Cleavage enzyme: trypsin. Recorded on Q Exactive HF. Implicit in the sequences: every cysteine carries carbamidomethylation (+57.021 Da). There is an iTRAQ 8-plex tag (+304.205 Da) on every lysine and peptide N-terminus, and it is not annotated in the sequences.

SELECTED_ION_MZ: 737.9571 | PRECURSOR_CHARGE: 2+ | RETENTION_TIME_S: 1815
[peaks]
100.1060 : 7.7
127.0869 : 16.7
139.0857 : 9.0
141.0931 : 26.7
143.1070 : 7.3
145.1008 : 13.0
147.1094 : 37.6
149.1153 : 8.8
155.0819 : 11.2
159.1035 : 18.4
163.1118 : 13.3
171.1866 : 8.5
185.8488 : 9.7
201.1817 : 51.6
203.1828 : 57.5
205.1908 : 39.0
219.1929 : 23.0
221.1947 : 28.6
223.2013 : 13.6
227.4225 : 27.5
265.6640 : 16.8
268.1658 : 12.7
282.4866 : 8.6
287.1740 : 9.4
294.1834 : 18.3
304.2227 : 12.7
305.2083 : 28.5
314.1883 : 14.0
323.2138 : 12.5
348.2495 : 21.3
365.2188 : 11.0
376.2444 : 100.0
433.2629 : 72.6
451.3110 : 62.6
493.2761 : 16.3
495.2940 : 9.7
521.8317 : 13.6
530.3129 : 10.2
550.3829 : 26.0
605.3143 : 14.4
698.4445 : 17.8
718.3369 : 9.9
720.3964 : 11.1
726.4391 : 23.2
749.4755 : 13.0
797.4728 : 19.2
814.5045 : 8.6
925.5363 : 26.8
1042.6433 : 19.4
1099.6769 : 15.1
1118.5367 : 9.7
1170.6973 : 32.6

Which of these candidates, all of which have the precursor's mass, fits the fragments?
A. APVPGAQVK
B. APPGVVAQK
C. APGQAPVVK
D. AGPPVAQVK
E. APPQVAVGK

It's D: AGPPVAQVK. Number of matched b and y ions: 8 for A, 5 for B, 5 for C, 11 for D and 4 for E.

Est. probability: 0.99
Annotation: 305.21 is cleaved tag; 348.25 is a1; 376.24 is b1; 433.26 is b2; 451.31 is y1; 493.28 is internal PPVAQ; 521.83 is y7^2; 530.31 is b3; 550.38 is y2; 698.44 is a5; 726.44 is b5; 749.48 is y4; 797.47 is b6; 925.54 is b7; 1042.64 is y7; 1099.68 is y8